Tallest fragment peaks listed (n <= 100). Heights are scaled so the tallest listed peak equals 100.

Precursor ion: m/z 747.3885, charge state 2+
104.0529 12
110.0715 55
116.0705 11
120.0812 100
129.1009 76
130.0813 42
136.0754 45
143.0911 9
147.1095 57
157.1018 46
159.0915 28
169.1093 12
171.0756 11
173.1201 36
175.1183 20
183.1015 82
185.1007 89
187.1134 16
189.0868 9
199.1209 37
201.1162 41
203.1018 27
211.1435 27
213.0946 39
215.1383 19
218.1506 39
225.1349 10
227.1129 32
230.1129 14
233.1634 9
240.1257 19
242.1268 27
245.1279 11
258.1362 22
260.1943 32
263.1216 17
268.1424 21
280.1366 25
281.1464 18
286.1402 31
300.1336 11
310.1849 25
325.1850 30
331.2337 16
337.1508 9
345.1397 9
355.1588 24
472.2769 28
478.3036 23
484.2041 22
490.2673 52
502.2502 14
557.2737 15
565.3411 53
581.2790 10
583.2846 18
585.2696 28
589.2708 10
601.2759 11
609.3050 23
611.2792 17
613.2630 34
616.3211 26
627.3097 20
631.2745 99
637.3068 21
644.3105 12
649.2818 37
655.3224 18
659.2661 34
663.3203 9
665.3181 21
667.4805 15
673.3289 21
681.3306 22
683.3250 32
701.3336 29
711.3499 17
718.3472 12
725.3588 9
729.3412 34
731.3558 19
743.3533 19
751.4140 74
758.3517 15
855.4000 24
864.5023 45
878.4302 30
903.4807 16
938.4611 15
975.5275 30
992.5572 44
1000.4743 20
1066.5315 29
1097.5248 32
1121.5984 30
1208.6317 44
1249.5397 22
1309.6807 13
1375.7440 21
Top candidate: [Delta:H(2)C(2)]-TGTSEQLWSFIAK
P(correct): 65%
Close rivals: another sequence or form, probability 35%
Measured neutral mass: 1492.762 Da
Peak annotations: 120.0812 immonium F, 129.1009 y1-H2O, 159.0915 immonium W, 218.1506 y2, 286.1402 b3, 331.2337 y3, 345.1397 internal-SEQ, 355.1588 b4-H2O, 478.3036 y4, 484.2041 b5-H2O, 557.2737 internal-EQLW, 565.3411 y5, 743.3533 b7, 751.4140 y6, 864.5023 y7, 975.5275 y8-NH3, 992.5572 y8, 1121.5984 y9, 1208.6317 y10, 1309.6807 y11

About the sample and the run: The protein sample was treated with trypsin for digestion.